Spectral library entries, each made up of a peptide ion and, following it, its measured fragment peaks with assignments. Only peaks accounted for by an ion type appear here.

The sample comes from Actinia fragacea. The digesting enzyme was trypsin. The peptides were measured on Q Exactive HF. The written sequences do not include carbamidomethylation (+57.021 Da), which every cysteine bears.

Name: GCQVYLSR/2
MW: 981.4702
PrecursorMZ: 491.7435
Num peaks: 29
101.071 70 Imm-Q
112.087 4 Imm-R-NH3
133.043 22 Imm-C(cam)
136.075 20 Imm-Y
158.092 8 y1-NH3
175.118 42 y1
183.112 7 int(LS-H2O)
190.064 19 a2
200.139 12 int(QV-CO)
201.123 5 int(LS)
218.059 45 b2
228.133 10 int(QV)
245.124 13 y2-NH3
262.150 33 y2
263.140 5 int(VY)
289.096 6 int(CQ)
346.117 22 b3
358.207 7 y3-NH3
374.210 16 y6-H2O^2+
375.234 30 y3
391.196 4 int(QVY)
445.187 5 b4
454.716 5 y7-NH3^2+
521.268 5 y4-NH3
538.297 100 y4
637.365 77 y5
747.412 11 y6-H2O
748.396 32 y6-NH3
765.422 98 y6
How sure: almost certain, 99%

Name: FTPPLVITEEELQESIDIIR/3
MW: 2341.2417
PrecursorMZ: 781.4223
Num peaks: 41
101.071 16 Imm-Q
102.055 29 Imm-E
120.081 45 Imm-F
175.118 35 y1
201.123 6 int(SI)
213.087 6 int(TE-H2O)
221.128 31 a2
231.097 10 int(TE)
241.081 12 int(EE-H2O)
242.149 13 int(LQ)
249.123 20 b2
258.107 11 int(QE)
259.092 14 int(EE)
288.202 23 y2
308.195 17 int(PPL)
310.211 6 int(PLV)
360.138 9 int(TEE)
371.191 6 int(ELQ)
401.285 36 y3
407.263 36 int(PPLV)
478.262 17 y8-H2O^2+
489.181 7 int(TEEE)
516.312 49 y4
520.347 39 int(PPLVI)
621.395 10 int(PPLVIT)
629.395 32 y5
637.366 7 b6-H2O
655.380 18 b6
716.427 88 y6
768.461 15 b7
827.462 14 y7-H2O
845.469 100 y7
955.518 8 y8-H2O
956.505 31 y8-NH3
973.530 67 y8
1047.565 23 y18^2+
1086.612 21 y9
1127.595 8 b10
1215.660 11 y10
1256.638 13 b11
1344.694 6 y11
How sure: almost certain, 99%

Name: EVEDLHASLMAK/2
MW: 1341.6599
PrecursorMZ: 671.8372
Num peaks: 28
102.055 30 a1
104.053 13 Imm-M
110.071 38 Imm-H
129.102 100 y1-H2O
130.086 34 y1-NH3
147.112 79 y1
200.139 21 y2-H2O
201.123 99 a2
211.107 13 b2-H2O
218.149 38 y2
229.118 26 b2
349.189 17 y3
379.203 11 y7^2+
435.743 12 y8^2+
455.175 12 b4-H2O
473.184 12 b4
548.771 16 y10-H2O^2+
549.307 15 y5
557.783 11 y10^2+
607.314 10 y11^2+
620.342 33 y6
662.828 35 prec-H2O^2+
757.399 46 y7
870.482 14 y8
976.463 25 b9-H2O
985.508 25 y9
1107.509 14 b10-H2O
1114.545 33 y10
How sure: almost certain, 99%

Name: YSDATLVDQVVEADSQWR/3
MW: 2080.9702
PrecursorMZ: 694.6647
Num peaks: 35
101.071 9 Imm-Q
102.055 10 Imm-E
136.075 79 Imm-Y
159.091 14 Imm-W
175.071 7 int(SD-CO)
175.118 21 y1
200.139 13 int(QV-CO)
201.123 17 int(VE-CO)
203.066 12 int(SD)
215.102 9 int(VD)
215.138 10 int(TL)
223.107 12 a2
228.134 7 int(QV)
229.117 18 int(VE)
244.092 30 int(DQ)
251.102 9 b2
343.160 18 int(VDQ)
344.169 10 y2-NH3
348.118 8 b3-H2O
361.197 17 y2
366.128 13 b3
442.230 7 int(VDQV)
520.201 10 b5-H2O
576.286 50 y4
633.286 15 b6-H2O
651.297 19 b6
691.313 37 y5
732.353 9 b7-H2O
750.363 13 b7
762.350 67 y6
873.381 10 y7-H2O
891.392 100 y7
990.460 74 y8
993.450 18 b9
1092.517 9 b10
How sure: almost certain, 99%

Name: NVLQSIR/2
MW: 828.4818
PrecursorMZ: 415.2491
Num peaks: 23
101.071 3 Imm-Q
158.092 4 y1-NH3
173.128 3 int(SI-CO)
175.118 22 y1
183.112 3 int(SI-H2O)
185.164 8 int(VL-CO)
186.123 85 a2
201.123 12 int(SI)
213.159 3 int(VL)
214.118 21 b2
242.149 4 int(LQ)
288.202 3 y2
327.202 3 b3
329.181 2 int(LQS)
358.207 3 y3-NH3
375.235 11 y3
455.259 4 b4
485.282 4 y4-H2O
486.264 7 y4-NH3
503.291 32 y4
599.344 3 y5-NH3
616.375 100 y5
715.443 3 y6
How sure: almost certain, 99%

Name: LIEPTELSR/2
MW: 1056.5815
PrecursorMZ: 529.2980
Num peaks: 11
102.055 20 Imm-E
175.118 19 y1
199.180 88 a2
227.175 37 b2
262.150 8 y2
351.691 19 y6^2+
375.234 13 y3
605.324 16 y5
702.376 100 y6
813.414 27 y7-H2O
831.418 64 y7
How sure: almost certain, 99%